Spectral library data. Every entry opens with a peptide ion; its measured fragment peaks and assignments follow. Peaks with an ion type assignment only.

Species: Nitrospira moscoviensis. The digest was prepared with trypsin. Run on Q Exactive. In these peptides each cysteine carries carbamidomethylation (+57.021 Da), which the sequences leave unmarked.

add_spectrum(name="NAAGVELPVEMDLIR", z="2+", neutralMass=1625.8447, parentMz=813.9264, mass=[158.09,175.12,186.09,257.12,297.12,314.14,357.18,401.29,647.35,972.51,1085.59,1214.64,1370.74], relInt=[150,330,486,152,189,245,128,207,177,1000,208,331,211], ion=["a2","y1","b2","b3","b4-NH3","b4","int. AGVE","y3","y5","y8","y9","y10","y12"])
Estimated confidence: very high

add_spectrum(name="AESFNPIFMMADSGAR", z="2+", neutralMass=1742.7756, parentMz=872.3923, mass=[120.08,173.09,175.12,183.15,201.09,207.11,211.14,212.10,235.11,262.12,270.11,288.12,349.15,358.21,390.21,417.18,505.23,532.20,576.27,707.31,838.35,985.42,1098.50,1195.55,1309.59], relInt=[363,139,170,210,299,260,138,48,148,101,239,186,105,98,571,90,72,100,120,242,306,616,178,1000,218], ion=["imm. F","a2","y1","int. PI-CO","b2","int. SF-CO","int. PI","int. NP","int. SF","int. FN","b3-H2O","b3","int. SFN","int. PIF","y4","b4-H2O","y5","b5-NH3","y6","y7","y8","y9","y10","y11","y12"])
Estimated confidence: very high